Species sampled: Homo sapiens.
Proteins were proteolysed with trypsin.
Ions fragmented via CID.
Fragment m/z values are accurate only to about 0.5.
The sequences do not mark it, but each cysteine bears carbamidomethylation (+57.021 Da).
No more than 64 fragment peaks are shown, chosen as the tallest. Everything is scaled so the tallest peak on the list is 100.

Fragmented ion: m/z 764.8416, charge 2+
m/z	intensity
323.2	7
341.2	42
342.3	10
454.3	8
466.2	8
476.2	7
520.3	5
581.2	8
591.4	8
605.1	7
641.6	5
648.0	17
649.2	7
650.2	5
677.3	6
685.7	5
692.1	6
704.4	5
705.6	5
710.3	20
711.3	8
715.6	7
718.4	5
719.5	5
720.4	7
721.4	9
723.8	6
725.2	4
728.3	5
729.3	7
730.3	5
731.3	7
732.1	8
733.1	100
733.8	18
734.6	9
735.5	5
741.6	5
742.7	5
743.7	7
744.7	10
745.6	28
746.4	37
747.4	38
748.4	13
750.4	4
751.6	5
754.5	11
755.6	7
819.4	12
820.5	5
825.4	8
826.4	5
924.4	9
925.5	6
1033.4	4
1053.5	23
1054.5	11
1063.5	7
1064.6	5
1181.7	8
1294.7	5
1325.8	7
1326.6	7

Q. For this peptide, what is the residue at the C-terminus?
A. The residue is lysine (K).

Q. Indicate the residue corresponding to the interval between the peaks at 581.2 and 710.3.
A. The spacing comes out at 129.1. That corresponds to glutamate (E), residue mass 129.0.

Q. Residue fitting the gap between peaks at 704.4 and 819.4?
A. Gap: 115.0 | Match: aspartate (D) | Residue mass: 115.0

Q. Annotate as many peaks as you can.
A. y4 at 466.2, y5 +D at 581.2, y6 +E at 710.3, y7 +D at 825.4, y8 +V at 924.4, y9 +E at 1053.5, y10 +K at 1181.7, y10²⁺ at 591.4, y11 +I at 1294.7, y11²⁺ at 648.0, y12²⁺ +M(+15.99) at 721.4, b4 at 476.2, b6 +EV at 704.4, b7 +D at 819.4, b9 +ED at 1063.5, y6 M+1 at 711.3, b7 M+1 at 820.5, y7 M+1 at 826.4, y8 M+1 at 925.5, y9 M+1 at 1054.5, b9 M+1 at 1064.6

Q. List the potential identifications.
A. SM(+15.99)IKEVDEDFDGK [99%]

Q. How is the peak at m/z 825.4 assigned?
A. What appears at m/z 825.4 is y7, namely the last 7 residues (DEDFDGK), charge 1+.

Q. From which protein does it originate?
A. EF-hand domain-containing protein D1 (EFHD1, Q9BUP0), residues 133 to 145.

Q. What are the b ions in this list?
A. b4, b6, b7 and b9.